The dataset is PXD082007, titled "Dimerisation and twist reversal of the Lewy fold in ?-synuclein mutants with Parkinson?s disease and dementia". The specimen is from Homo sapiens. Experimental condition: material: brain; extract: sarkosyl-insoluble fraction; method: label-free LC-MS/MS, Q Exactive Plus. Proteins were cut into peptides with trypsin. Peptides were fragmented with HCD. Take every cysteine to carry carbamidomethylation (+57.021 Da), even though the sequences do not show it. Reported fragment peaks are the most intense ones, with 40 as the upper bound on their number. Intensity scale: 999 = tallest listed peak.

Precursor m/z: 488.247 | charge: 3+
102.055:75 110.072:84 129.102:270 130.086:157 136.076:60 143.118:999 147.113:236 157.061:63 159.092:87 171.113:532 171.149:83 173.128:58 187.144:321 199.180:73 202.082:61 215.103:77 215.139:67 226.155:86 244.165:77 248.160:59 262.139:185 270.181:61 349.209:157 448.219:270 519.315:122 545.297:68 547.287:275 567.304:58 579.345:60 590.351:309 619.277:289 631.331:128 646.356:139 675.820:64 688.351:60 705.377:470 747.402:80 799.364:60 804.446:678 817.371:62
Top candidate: SNQRETTVVWDK
ID confidence: very high, 99%
Mods: none
Intensity explained: 30%
Termini: one end was not made by the enzyme
Fragment annotation:
m/z 102.055: imm E
m/z 129.102: y1-H2O
m/z 130.086: y1-NH3
m/z 147.113: y1
m/z 159.092: imm W
m/z 202.082: b2
m/z 262.139: y2
m/z 448.219: y3
m/z 547.287: y4
m/z 567.304: y9^2+
m/z 631.331: y10^2+
m/z 646.356: y5
m/z 688.351: y11^2+
m/z 747.402: y6
m/z 799.364: b7-H2O